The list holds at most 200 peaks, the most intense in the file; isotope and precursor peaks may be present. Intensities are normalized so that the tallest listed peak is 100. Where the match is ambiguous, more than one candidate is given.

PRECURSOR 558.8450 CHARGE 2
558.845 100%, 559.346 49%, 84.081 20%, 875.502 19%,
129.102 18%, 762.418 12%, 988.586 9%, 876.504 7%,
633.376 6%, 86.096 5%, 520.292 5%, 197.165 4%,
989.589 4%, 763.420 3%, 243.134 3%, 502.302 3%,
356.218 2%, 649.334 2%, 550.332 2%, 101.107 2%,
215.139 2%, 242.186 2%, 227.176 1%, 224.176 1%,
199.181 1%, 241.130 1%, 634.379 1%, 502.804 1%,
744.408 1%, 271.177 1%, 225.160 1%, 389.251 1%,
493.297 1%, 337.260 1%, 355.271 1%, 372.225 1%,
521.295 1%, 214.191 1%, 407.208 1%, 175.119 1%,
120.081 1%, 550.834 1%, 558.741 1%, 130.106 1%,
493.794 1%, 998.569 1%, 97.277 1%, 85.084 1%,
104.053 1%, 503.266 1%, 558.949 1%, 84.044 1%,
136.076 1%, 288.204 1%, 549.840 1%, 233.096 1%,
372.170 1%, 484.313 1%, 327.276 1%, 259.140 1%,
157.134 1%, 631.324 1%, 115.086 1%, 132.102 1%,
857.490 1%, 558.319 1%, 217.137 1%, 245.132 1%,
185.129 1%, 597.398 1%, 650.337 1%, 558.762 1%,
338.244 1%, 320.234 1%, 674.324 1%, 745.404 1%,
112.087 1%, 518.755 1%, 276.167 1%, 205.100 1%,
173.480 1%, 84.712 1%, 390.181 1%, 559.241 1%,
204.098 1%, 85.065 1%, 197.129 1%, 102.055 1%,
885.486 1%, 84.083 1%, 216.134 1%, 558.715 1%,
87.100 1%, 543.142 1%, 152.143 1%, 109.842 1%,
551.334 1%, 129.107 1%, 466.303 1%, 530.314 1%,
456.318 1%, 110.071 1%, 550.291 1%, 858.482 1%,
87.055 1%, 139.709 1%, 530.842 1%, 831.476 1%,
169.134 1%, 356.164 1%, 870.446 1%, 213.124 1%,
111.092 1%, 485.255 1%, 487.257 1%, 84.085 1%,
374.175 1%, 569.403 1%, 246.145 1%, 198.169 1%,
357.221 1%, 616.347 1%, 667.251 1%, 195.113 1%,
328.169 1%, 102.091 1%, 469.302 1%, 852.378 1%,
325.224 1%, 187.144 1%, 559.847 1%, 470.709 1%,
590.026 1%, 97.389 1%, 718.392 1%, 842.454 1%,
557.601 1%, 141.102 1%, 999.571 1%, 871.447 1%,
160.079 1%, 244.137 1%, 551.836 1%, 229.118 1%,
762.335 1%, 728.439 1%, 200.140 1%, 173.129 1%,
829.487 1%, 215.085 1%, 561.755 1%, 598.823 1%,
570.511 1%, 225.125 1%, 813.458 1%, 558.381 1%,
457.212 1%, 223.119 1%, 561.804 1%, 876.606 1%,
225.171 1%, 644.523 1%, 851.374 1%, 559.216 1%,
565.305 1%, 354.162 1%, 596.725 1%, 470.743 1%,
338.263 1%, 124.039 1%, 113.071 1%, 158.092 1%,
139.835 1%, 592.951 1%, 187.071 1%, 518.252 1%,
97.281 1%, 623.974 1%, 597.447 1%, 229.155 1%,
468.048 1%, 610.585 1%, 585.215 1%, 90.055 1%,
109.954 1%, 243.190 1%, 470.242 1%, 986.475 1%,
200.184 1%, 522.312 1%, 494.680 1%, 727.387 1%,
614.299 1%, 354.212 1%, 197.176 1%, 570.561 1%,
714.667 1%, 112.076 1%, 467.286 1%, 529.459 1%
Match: KLLEIMTRI [0.99]
PTMs: none
Formula: C50H93N13O13S
Calculated mass: 1115.6737 Da
Precursor mass error: +1.6 ppm
Matched intensity: 68%
Cleavages seen: 8 of 8
Organism: Homo sapiens
Residues whose order the peaks leave open: none
Explained peaks:
- 132.102: y1
- 288.204: y2
- 389.251: y3
- 520.292: y4
- 633.376: y5
- 762.418: y6
- 875.502: y7
- 988.586: y8
- 242.186: b2
- 355.271: b3
- 484.313: b4
- 597.398: b5
- 728.439: b6
- 829.487: b7
- 493.297: b8²⁺
- 271.177: y2-NH3
- 372.225: y3-NH3
- 503.266: y4-NH3
- 616.347: y5-NH3
- 744.408: y6-H2O
- 857.490: y7-H2O
- 858.482: y7-NH3
- 224.176: b2-H2O
- 225.160: b2-NH3
- 337.260: b3-H2O
- 338.244: b3-NH3
- 466.303: b4-H2O
- 467.286: b4-NH3
- 101.107: a1
- 214.191: a2
- 327.276: a3
- 456.318: a4
- 569.403: a5
- 549.840: prec-H2O²⁺
- 550.332: prec-NH3²⁺
- 558.845: prec²⁺
- 199.181: int(LL-CO)
- 205.100: int(MT-CO)
- 215.085: int(MT-H2O)
- 215.139: int(LE-CO)
- 217.137: int(IM-CO)
- 225.125: int(LE-H2O)
- 227.176: int(LL)
- 233.096: int(MT)
- 243.134: int(LE)
- 245.132: int(IM)
- 356.164: int(EIM-H2O)
- 356.218: int(LLE)
- 374.175: int(EIM)
- 469.302: int(LLEI)
- 487.257: int(LEIM)
- 84.044: imm. E-H2O
- 84.081: imm. K-NH3
- 86.096: imm. L/I
- 102.055: imm. E
- 104.053: imm. M
- 112.087: imm. R-NH3
- 87.100: imm. L/I iso1
- 200.184: int(LL-CO) iso1
- 243.190: b2 iso1
- 244.137: int(LE) iso1
- 338.263: b3-H2O iso1
- 357.221: int(LLE) iso1
- 493.794: b8²⁺ iso1
- 521.295: y4 iso1
- 550.834: prec-NH3²⁺ iso1
- 551.334: prec-NH3²⁺ iso2
- 551.836: prec-NH3²⁺ iso3
- 634.379: y5 iso1
- 763.420: y6 iso1
- 876.504: y7 iso1
- 989.589: y8 iso1

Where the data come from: Species sampled: Homo sapiens. Recorded for this sample: run type: fraction series; strain: SK-N-MC expressing HLA-A*02:01; material: cells; health: Ewing sarcoma; treatment: interferon gamma; dose: 100 IU/mL; time: 24 h; extract: HLA class I peptides (bb7.2 immunoprecipitation); fraction: 9. These peptides were analyzed without prior protease digestion. Acquisition details: instrument Orbitrap Fusion, fragmentation HCD.